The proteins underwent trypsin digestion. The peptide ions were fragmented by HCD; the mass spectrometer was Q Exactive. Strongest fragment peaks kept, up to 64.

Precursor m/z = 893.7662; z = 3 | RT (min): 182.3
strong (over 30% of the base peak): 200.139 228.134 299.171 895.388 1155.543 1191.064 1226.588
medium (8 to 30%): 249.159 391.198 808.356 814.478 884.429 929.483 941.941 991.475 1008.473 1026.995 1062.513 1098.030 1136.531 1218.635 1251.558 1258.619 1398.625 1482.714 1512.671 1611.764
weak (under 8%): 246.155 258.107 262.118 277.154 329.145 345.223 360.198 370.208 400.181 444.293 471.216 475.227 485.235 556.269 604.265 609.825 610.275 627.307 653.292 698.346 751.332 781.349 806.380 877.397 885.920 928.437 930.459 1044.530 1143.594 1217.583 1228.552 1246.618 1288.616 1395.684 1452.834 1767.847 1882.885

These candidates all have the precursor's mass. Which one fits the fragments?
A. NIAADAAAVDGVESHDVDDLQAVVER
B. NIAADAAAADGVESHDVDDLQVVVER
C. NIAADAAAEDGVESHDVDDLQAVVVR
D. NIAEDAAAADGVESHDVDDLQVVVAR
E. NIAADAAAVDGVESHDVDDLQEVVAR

Final answer: E, NIAADAAAVDGVESHDVDDLQEVVAR. b and y ions that find a matching peak: 26 for A, 14 for B, 14 for C, 8 for D and 29 for E.

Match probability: 99%
Peak identities:
ion	m/z
a2	200.139
b2	228.134
y2	246.155
internal QE	258.107
b3	299.171
internal AADA	329.145
y3	345.223
b4	370.208
y4	444.293
b5	485.235
b6	556.269
b7	627.307
b8	698.346
y14++	806.380
y7	814.478
y16++	884.429
y17++	941.941
y18++	991.475
y19++	1026.995
y9	1044.530
y20++	1062.513
y21++	1098.030
y10	1143.594
y22++	1155.543
y23++	1191.064
y24++	1226.588
y11	1258.619
y12	1395.684
y13	1482.714
y14	1611.764
y16	1767.847
y17	1882.885